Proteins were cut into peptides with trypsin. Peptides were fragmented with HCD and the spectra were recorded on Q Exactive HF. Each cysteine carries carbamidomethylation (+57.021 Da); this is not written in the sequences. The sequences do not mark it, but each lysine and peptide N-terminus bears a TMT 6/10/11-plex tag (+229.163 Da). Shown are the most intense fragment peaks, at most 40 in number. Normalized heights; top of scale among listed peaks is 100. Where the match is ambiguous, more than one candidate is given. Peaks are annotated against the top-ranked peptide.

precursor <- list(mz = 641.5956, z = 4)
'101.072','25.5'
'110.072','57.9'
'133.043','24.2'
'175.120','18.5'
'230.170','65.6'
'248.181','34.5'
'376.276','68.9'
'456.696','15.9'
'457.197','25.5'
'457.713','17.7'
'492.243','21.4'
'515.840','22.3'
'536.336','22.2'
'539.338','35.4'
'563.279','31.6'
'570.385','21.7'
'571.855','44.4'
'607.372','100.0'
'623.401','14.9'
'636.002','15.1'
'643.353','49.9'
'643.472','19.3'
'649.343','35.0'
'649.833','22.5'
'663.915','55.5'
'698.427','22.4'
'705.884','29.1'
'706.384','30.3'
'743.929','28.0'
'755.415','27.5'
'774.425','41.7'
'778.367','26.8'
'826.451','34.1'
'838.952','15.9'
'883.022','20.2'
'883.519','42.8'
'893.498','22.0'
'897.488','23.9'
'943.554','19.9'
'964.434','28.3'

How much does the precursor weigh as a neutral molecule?
That works out to 2562.353 Da: (m/z − 1.00728) × 4.

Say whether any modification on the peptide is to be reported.
Modifications to report: none.

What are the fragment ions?
101.072 imm. Q, 133.043 imm. C(cam), 175.120 y1, 230.170 cleaved tag, 492.243 y4, 536.336 b5^2, 563.279 y5, 571.855 b6^2, 607.372 b7^2, 663.915 b8^2, 743.929 b9^2, 778.367 y7, 893.498 b12^2, 964.434 y9

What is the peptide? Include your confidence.
1) KLENQAAICLGESQATSER - 99%